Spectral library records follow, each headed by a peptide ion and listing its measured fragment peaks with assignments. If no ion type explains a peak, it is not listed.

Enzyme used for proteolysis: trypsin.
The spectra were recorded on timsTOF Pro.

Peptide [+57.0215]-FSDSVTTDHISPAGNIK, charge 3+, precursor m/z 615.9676
414.229	8	y4-NH3
431.260	14	y4
494.185	8	b4
524.223	7	b9^2
576.806	29	y11^2
599.342	33	y6
618.321	10	y12-H2O^2
627.328	18	y12^2
668.367	8	y7-H2O
676.853	9	y13^2
686.387	51	y7
694.295	12	b6
720.378	15	y14^2
782.453	14	y8-NH3
1554.770	98	y15
1624.809	26	y16-NH3
1641.805	100	y16
1845.883	48	precursor
Reliability: probable